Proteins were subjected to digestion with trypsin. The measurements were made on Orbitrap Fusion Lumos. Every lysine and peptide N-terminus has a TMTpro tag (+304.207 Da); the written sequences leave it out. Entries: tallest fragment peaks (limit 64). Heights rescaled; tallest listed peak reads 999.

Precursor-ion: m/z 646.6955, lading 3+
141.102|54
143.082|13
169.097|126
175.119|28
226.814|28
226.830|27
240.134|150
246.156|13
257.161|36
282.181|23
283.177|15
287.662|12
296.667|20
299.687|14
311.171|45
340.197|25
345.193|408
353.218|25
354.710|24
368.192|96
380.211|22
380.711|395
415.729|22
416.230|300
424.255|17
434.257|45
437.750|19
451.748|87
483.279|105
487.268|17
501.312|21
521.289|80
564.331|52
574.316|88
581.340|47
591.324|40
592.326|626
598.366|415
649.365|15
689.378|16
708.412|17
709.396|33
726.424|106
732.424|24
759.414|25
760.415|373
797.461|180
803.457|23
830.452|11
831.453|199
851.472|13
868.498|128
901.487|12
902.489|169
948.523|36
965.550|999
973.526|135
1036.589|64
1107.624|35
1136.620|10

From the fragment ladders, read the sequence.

Given a precursor m/z of 646.6955 and a charge of 3+, the neutral mass equals 1937.065 Da.

y fragments, read from the C-terminus, starting with one water and one proton (19.018):
y1 175.119: +156.101 = R
y2 246.156: +71.037 = A
y 501.312: +255.156 = possibly R + V (order not shown)
y 598.366: +97.054 = P
y 726.424: +128.058 = Q
y 797.461: +71.037 = A
y 868.498: +71.037 = A
y 965.550: +97.052 = P
y 1036.589: +71.039 = A
y 1107.624: +71.035 = A
From the last y ion to the whole peptide (MH+): 830.45 = a gap, not read here

b ladder from the N-terminus, baseline proton = 1.007:
b1 434.257: +433.250 = E with the terminal +304.21
b2 521.289: +87.032 = S
b3 592.326: +71.037 = A
b4 689.378: +97.052 = P
b5 760.415: +71.037 = A
b6 831.453: +71.038 = A
b7 902.489: +71.036 = A
b8 973.526: +71.037 = A

Result: ESAPAAAAPAAQP[255.156]AR, incomplete where a mass is shown.

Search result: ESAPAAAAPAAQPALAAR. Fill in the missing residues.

The gap of 255.156 is ALA, calculated 255.158.
The whole peptide comes to 1937.066 Da, against 1937.065 measured.

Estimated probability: 0.99
Ion assignments: AP-28 internal at 141.102; AA internal at 143.082; AP internal at 169.097; y(1) at 175.119; APA internal at 240.134; y(2) at 246.156; PAL internal at 282.181; y(6)(2+) at 299.687; APAA internal at 311.171; PALA internal at 353.218; PAAQ internal at 368.192; PALAA internal at 424.255; b(1) at 434.257; y(10)(2+) at 483.279; y(5) at 501.312; b(2) at 521.289; a(3) at 564.331; b(3)-18 at 574.316; y(6)-17 at 581.340; b(3) at 592.326; y(6) at 598.366; b(4) at 689.378; y(16)(2+) at 709.396; y(7) at 726.424; a(5) at 732.424; b(5) at 760.415; y(8) at 797.461; a(6) at 803.457; b(6) at 831.453; y(9)-17 at 851.472; y(9) at 868.498; b(7) at 902.489; y(10)-17 at 948.523; y(10) at 965.550; b(8) at 973.526; y(11) at 1036.589; y(12) at 1107.624